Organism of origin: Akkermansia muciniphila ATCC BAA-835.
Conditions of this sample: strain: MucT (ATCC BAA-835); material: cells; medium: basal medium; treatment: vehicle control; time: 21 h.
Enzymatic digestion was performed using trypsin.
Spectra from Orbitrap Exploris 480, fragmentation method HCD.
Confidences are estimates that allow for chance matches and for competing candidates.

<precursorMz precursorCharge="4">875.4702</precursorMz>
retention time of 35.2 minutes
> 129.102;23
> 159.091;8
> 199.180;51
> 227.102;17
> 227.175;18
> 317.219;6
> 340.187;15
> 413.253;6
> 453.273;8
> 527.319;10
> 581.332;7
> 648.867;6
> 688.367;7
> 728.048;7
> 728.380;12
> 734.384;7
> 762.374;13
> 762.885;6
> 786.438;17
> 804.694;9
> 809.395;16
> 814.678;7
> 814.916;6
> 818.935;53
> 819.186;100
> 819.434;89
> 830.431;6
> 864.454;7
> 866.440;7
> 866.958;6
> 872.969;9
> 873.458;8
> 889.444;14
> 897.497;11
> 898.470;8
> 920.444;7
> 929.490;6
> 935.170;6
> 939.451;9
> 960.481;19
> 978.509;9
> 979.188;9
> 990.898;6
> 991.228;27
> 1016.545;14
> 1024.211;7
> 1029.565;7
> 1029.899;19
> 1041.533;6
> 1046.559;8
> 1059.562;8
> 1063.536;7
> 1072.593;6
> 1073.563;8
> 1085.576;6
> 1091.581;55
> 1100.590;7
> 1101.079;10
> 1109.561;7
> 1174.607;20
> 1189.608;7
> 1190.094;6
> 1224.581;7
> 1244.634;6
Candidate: IIPEILQWKGGQGEYKLGNTVTIACPDKELGK (90%)
Mods: none | Formula: C158H256N40O47S | Calculated mass: 3497.8592 Da | Precursor error: -2.2 ppm | Share of listed intensity explained: 60% | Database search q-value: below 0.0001 | Organism: Akkermansia muciniphila
Annotation:
ion	m/z
y3	317.219
y7	786.438
y8	889.444
y9	960.481
y10	1073.563
y11	1174.607
y23^2	1189.608
y27^3	978.509
y30^3	1091.581
y30^4	818.935
b2	227.175
b4	453.273
y1-H2O	129.102
y20-H2O^2	1059.562
y24-H2O^2	1244.634
b10-NH3^2	581.332
a2	199.180
IPE internal	340.187
KLGN internal	413.253
imm. W	159.091
y30^4+i	819.186
y30^4+2i	819.434